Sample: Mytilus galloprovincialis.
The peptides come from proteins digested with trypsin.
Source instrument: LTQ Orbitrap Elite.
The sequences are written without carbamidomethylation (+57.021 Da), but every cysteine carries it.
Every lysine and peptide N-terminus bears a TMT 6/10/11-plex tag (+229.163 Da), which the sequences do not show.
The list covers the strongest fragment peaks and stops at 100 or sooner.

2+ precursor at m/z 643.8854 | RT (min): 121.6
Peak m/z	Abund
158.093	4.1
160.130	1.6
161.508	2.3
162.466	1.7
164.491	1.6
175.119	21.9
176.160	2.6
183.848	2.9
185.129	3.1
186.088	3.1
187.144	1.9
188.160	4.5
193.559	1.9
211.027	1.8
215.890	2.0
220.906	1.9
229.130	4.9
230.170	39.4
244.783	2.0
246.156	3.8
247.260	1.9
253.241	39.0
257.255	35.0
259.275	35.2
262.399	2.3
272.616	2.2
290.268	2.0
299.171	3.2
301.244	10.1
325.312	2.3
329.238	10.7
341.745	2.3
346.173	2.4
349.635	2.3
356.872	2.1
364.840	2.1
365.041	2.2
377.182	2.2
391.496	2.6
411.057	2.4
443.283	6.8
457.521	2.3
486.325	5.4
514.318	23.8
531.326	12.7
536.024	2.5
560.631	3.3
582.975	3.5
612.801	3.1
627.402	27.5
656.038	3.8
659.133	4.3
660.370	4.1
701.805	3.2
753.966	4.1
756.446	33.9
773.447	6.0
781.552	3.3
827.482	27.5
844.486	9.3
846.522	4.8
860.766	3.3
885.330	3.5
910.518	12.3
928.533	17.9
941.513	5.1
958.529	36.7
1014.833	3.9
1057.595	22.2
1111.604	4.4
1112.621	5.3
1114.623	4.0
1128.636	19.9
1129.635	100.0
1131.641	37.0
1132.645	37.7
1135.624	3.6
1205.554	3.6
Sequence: VNALEATLAR
Confidence: high, 99%
Close rivals: -
Modified residues: only the fixed ones
Elemental formula: C53[13C]4H100N15[15N]O17
Error: +0.4 ppm
Bonds covered: 9 of 9
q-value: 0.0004
Protein's organism: Mytilus galloprovincialis
Neutral mass: 1285.756 Da
Peak assignments:
| m/z | ion |
|---|---|
| 158.093 | y_1-NH3 |
| 175.119 | y_1 |
| 229.130 | y_2-NH3 |
| 230.170 | tag ion |
| 246.156 | y_2 |
| 299.171 | internal NAL |
| 301.244 | a_1 |
| 329.238 | b_1 |
| 443.283 | b_2 |
| 486.325 | a_3 |
| 514.318 | b_3 |
| 531.326 | y_5 |
| 627.402 | b_4 |
| 660.370 | y_6 |
| 756.446 | b_5 |
| 773.447 | y_7 |
| 827.482 | b_6 |
| 844.486 | y_8 |
| 910.518 | b_7-H2O |
| 928.533 | b_7 |
| 941.513 | y_9-NH3 |
| 958.529 | y_9 |